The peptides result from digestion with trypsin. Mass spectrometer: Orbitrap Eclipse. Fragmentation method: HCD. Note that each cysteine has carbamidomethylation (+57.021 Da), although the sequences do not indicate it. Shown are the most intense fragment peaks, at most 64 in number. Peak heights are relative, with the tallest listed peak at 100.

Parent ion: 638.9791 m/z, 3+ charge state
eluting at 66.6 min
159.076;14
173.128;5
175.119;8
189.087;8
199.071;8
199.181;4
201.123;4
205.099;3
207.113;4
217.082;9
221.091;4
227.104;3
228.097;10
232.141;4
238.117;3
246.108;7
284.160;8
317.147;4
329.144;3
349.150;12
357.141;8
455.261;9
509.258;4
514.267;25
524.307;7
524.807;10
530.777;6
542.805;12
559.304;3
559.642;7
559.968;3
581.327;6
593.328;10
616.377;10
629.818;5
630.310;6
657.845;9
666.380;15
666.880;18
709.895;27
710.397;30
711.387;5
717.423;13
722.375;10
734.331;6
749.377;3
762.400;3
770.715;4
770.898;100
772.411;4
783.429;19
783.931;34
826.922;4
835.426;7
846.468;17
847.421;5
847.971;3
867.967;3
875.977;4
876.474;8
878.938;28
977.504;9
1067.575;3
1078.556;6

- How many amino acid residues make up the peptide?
  16 amino acid residues.

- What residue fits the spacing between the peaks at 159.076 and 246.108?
  The difference is 87.032, which corresponds to serine (S), residue mass 87.032.

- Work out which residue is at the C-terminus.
  R (arginine).

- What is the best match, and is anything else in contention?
  SASEPEETPPRPWLYR (0.99)

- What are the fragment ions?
  159.076 b2
175.119 y1
228.097 b3-H2O
246.108 b3
357.141 b4-H2O
542.805 y8^2
593.328 y9^2
657.845 y10^2
722.375 y11^2
770.898 y12^2
835.426 y13^2
878.938 y14^2
1067.575 y8-NH3

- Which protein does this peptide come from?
  Acylglycerol kinase, mitochondrial (Agk, G3HGK7), residues 261 to 276.

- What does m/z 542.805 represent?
  At m/z 542.805: y8^2, corresponding to the last 8 residues (PPRPWLYR), charge 2+.

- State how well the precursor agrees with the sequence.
  We calculate m/z 638.9830, so the error is -6.1 ppm.

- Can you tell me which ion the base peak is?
  At m/z 770.898 the ion is y12^2, which denotes the last 12 residues (PEETPPRPWLYR), charge 2+.